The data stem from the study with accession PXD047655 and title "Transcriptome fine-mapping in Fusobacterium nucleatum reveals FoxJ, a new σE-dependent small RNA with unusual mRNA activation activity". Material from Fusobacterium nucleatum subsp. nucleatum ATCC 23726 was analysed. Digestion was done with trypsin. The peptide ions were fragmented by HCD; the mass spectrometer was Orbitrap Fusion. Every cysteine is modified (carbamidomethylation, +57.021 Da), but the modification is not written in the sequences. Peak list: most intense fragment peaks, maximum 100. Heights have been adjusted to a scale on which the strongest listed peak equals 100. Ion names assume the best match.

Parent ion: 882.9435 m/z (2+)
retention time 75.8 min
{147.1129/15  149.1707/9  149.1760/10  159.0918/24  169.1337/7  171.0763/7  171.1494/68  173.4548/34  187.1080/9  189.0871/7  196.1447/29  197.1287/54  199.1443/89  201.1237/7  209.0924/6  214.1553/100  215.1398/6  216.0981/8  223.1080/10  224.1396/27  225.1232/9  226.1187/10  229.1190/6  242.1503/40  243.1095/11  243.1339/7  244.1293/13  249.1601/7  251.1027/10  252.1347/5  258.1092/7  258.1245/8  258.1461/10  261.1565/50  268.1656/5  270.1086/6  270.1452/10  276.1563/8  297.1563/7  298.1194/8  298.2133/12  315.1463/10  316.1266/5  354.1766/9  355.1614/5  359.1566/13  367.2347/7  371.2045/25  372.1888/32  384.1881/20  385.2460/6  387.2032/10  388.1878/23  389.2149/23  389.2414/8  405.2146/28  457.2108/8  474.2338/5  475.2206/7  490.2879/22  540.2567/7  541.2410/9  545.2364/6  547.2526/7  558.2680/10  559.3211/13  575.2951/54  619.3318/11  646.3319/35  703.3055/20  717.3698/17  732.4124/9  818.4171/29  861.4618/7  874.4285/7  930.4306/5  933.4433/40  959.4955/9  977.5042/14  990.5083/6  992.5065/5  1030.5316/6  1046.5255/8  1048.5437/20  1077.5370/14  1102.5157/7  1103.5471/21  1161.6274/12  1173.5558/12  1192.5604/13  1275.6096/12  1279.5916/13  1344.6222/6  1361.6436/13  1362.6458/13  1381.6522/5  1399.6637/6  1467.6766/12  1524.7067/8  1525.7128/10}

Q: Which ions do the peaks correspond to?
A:
- 199.1443: b2
- 171.1494: a2
- 490.2879: y4
- 147.1129: y1
- 1077.5370: y9
- 1279.5916: y11
- 1362.6458: y12-H2O
- 1192.5604: y10
- 298.2133: b3
- 1467.6766: y13
- 1275.6096: b12
- 619.3318: y5
- 258.1461: y2-H2O
- 732.4124: y6
- 389.2414: y3
- 276.1563: y2
- 861.4618: y7
- 367.2347: b4-H2O
- 874.4285: parent-NH3^2
- 385.2460: b4
- 990.5083: y8

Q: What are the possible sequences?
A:
* VVVSTSN[+0.9840]SEELETLEK [99%]

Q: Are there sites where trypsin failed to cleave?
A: Missed sites: 0.

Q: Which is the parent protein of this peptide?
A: Valine--tRNA ligase (valS, Q8RHK3), residues 761 to 776.

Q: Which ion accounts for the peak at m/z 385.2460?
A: The signal at m/z 385.2460 corresponds to b4, namely the first 4 residues (VVVS), charge 1+.

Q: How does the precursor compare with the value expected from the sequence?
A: That is an error of +2.7 ppm, since the calculated m/z is 882.9411.